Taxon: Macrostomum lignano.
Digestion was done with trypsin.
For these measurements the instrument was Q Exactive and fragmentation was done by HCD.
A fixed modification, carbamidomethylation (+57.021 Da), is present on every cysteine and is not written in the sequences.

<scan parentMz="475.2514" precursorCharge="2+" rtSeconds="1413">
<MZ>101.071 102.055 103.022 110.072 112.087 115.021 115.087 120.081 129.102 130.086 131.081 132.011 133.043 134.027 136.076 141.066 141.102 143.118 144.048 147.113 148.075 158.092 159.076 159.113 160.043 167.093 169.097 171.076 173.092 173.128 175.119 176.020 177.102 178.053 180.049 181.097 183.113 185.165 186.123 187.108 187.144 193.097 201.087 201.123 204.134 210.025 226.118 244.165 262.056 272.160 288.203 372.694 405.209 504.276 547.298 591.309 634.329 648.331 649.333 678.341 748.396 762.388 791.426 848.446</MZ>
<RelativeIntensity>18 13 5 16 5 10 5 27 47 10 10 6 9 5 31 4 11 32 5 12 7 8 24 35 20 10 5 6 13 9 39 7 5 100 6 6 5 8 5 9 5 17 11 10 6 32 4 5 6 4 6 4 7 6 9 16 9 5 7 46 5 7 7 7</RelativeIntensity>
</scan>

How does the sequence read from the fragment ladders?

Precursor m/z = 475.2514, charge = 2+, neutral mass = 948.488 Da.

y ions in order from the C-terminus, measured from water plus a proton (19.018):
y1 175.119: +156.101 = R
y3 405.209: +230.090 = a gap that fits E + T, or M + V (order open)
y4 504.276: +99.067 = V
y5 591.309: +87.033 = S
y6 678.341: +87.032 = S
y7 791.426: +113.085 = L/I
y8 848.446: +57.020 = G
Step from the last y ion to MH+: 101.05 = T

Reading the b ions from the N-terminus, with a proton (1.007) as the start:
b2 159.076: +158.069 = a gap that fits A + S, or G + T (order open)
b3 272.160: +113.084 = L/I

So far the sequence reads TGLSSV<230.090>R, with masses in place of the unread parts. I and L are not distinguished.

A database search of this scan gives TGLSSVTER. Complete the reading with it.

Gap 230.090 -> TE (230.090)
Peptide mass: 948.488 Da (calculated).

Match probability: 99%
Matched peaks: 175.119 is y(1) | 405.209 is y(3) | 504.276 is y(4) | 591.309 is y(5) | 678.341 is y(6) | 791.426 is y(7) | 848.446 is y(8) | 159.076 is b(2) | 272.160 is b(3) | 158.092 is y(1)-NH3 | 141.066 is b(2)-H2O | 131.081 is a(2) | 244.165 is a(3) | 102.055 is immonium E | 112.087 is immonium R-NH3